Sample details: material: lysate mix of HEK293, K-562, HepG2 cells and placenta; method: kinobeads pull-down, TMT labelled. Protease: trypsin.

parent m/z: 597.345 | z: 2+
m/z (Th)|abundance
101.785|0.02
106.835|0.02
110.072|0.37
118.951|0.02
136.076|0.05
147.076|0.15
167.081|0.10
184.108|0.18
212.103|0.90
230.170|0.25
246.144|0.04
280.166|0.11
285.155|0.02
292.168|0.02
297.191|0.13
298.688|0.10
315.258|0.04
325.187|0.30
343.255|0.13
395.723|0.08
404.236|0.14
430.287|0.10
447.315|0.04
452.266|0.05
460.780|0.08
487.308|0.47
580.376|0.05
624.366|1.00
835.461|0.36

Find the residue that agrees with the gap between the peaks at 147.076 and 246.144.
The residue mass of valine (V) is 99.068, which matches the gap of 99.068.

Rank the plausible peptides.
(tmt)-LSGHPNIVQ (firm, 99%)

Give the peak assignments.
624.37 [b(4)], 212.10 [int. PN], 487.31 [b(3)], 110.07 [imm H], 835.46 [b(6)], 325.19 [int. PNI], 230.17 [tag ion], 184.11 [int. PN-CO], 147.08 [y(1)], 343.26 [b(1)], 430.29 [b(2)], 315.26 [a(1)], 246.14 [y(2)]